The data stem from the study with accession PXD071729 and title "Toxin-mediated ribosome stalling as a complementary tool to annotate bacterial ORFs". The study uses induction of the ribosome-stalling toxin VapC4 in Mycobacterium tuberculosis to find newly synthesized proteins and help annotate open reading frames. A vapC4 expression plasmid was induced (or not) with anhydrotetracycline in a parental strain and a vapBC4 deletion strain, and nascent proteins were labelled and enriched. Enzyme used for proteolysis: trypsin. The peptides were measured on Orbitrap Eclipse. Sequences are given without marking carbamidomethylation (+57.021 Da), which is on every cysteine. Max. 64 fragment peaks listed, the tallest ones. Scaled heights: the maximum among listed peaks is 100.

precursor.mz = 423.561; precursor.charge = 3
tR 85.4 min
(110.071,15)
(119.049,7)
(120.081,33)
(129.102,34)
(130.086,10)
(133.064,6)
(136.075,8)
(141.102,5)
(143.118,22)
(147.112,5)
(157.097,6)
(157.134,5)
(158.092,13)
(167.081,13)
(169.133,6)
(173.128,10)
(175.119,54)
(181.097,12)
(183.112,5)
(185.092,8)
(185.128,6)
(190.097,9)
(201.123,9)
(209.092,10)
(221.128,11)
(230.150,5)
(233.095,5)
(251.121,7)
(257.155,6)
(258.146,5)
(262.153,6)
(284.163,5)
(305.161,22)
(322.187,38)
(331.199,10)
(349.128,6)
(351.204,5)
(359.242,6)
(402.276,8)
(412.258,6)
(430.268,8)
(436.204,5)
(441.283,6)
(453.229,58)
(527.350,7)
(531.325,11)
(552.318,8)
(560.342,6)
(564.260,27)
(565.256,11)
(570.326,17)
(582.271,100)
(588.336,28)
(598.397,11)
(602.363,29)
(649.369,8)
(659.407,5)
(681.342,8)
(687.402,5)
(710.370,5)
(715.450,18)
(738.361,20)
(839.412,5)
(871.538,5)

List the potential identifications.
KTTVTGVEMFR
Certainty: 0.99
Other possibilities: none in contention

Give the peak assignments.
{"120.08": "imm(F)", "157.10": "b3-H2O²⁺", "158.09": "y1-NH3", "173.13": "int TV-CO", "175.12": "y1", "183.11": "int TV-H2O", "201.12": "int TV", "230.15": "b2", "257.16": "b5-H2O²⁺", "258.15": "int VTG", "305.16": "y2-NH3", "322.19": "y2", "331.20": "b3", "412.26": "b4-H2O", "430.27": "b4", "436.20": "y3-NH3", "453.23": "y3", "560.34": "a6", "564.26": "y4-H2O", "570.33": "b6-H2O", "582.27": "y4", "588.34": "b6", "659.41": "a7", "681.34": "y5", "687.40": "b7", "738.36": "y6", "839.41": "y7"}

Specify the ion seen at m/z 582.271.
That's y4 at m/z 582.271, in other words the last 4 residues (EMFR), charge 1+.